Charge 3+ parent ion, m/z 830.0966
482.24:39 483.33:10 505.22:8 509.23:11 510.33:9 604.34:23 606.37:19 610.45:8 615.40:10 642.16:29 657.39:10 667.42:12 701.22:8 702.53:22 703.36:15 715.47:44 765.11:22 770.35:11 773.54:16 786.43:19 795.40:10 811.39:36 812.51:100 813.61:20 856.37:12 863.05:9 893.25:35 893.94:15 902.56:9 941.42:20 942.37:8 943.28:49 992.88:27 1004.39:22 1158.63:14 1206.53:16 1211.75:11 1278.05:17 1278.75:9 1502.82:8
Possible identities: {"[-17.0265]-QTYEVVEQFVAPLVEAGYPPLR": 0.90}
Modified residues: cyclisation to pyroglutamate on the N-terminus; Monoisotopic mass: 2487.2686 Da; Share of listed intensity explained: 42%; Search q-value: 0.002; Protein: DEAD-box ATP-dependent RNA helicase 35 (RH35, Q9LU46); Protein positions: 237-258; Measured neutral mass: 2487.268 Da; Residues the ladder does not order: Q1-E4, V6-Q8, F9-V10, P12-V14, G17-Y18, P19-R22
Peak annotations:
482.24 39 y4
483.33 10 y4 isotope
505.22 8 b4
509.23 11 ?
510.33 9 ?
604.34 23 b5
606.37 19 y11 2+
610.45 8 ?
615.40 10 ?
642.16 29 y12 2+
657.39 10 ?
667.42 12 ?
701.22 8 ?
702.53 22 y6
703.36 15 ?
715.47 44 ?
765.11 22 y14 2+
770.35 11 ?
773.54 16 y7
786.43 19 ?
795.40 10 ?
811.39 36 ?
812.51 100 ?
813.61 20 ?
856.37 12 ?
863.05 9 ?
893.25 35 ?
893.94 15 b16 2+ or y16 2+
902.56 9 y8
941.42 20 ?
942.37 8 ?
943.28 49 y17 2+
992.88 27 y18 2+
1004.39 22 b18 2+
1158.63 14 ?
1206.53 16 b10
1211.75 11 y11
1278.05 17 ?
1278.75 9 ?
1502.82 8 ?

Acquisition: Organism: Arabidopsis thaliana. Digestion of the proteins employed trypsin. Mass spectrometer: LTQ Orbitrap Velos. Expect fragment mass errors of up to 0.5 m/z.